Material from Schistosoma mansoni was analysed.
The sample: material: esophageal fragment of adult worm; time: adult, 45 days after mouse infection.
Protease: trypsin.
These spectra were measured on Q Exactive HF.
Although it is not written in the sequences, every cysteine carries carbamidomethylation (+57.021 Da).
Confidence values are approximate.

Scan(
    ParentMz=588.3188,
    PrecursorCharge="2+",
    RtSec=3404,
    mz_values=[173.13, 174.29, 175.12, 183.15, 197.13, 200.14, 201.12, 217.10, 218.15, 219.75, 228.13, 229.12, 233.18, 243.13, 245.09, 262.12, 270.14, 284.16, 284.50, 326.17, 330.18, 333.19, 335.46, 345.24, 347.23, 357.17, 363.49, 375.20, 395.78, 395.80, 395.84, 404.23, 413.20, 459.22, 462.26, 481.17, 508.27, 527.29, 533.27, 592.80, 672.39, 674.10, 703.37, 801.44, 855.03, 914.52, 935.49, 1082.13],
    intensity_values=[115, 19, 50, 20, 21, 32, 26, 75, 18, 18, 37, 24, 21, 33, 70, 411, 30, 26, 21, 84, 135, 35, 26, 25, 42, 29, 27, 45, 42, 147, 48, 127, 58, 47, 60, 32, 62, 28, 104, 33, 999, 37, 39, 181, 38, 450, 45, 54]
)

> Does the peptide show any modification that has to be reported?
No, there is none to report.

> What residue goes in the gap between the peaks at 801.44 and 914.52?
Gap: 113.08 | Match: leucine or isoleucine (L/I) | Residue mass: 113.08

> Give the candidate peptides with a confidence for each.
  FNLEPIDSIK (prob. 99%)

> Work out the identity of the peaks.
* 672.39 = y6
* 914.52 = y8
* 262.12 = b2
* 801.44 = y7
* 326.17 = int(PID)
* 245.09 = b2-NH3
* 462.26 = y4
* 413.20 = int(PIDS)
* 375.20 = b3
* 347.23 = y3
* 228.13 = int(NL)
* 243.13 = int(LE)
* 200.14 = int(NL-CO)
* 357.17 = int(NLE)
* 201.12 = int(SI)
* 229.12 = int(ID)

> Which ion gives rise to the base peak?
That peak, m/z 672.39, is y6: the last 6 residues (PIDSIK), charge 1+.